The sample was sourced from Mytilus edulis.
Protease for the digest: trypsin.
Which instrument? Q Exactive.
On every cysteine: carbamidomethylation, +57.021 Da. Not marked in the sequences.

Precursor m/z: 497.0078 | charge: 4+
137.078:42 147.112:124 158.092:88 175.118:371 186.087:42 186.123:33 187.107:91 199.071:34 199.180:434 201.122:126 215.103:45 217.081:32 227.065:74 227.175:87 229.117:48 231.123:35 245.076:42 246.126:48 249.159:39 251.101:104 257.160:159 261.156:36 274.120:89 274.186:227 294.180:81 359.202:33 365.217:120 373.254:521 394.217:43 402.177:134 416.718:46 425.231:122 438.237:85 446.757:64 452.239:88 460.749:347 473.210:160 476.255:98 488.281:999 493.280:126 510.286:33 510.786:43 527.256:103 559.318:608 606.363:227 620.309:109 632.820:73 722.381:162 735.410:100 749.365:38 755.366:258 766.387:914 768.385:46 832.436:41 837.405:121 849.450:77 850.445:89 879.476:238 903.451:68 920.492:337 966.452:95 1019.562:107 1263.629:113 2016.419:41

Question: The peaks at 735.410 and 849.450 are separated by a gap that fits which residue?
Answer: The difference is 114.040, which corresponds to asparagine (N), residue mass 114.043.

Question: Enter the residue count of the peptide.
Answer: Residue count: 17.

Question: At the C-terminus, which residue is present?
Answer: It is arginine (R).

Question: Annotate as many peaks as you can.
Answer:
175.12	y1 +R
274.19	y2 +V
373.25	y3 +V
488.28	y4 +D
559.32	y5 +A
722.38	y6 +Y
837.41	y7 +D
966.45	y8 +E
394.22	b3 +KHQ
493.28	b4 +V
606.36	b5 +L
735.41	b6 +E
849.45	b7 +N
425.23	b7^2
920.49	b8 +A
460.75	b8^2
1019.56	b9 +V
510.29	b9^2
1263.63	b11 +ED
749.37	b13^2 +YA
158.09	y1-NH3
257.16	y2-NH3
476.26	b4-NH3
359.20	b6-H2O^2
832.44	b7-NH3
416.72	b7-NH3^2
452.24	b8-NH3^2
186.09	internal-NA
187.11	internal-DV-CO
201.12	internal-VE-CO
215.10	internal-DV
217.08	internal-ED-CO
227.07	internal-ED-H2O
229.12	internal-VE
245.08	internal-ED

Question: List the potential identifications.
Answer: KHQVLENAVEDYADVVR
How sure: secure, 99%

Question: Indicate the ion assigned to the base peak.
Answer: Peak m/z 488.281 -> y4: the last 4 residues (DVVR), charge 1+.

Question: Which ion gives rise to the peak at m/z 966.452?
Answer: The ion at m/z 966.452 is y8, corresponding to the last 8 residues (EDYADVVR), charge 1+.

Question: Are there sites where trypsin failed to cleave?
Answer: n = 1; after K1.

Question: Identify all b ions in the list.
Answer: b3, b4, b5, b6, b7, b8, b9, b11 and b13.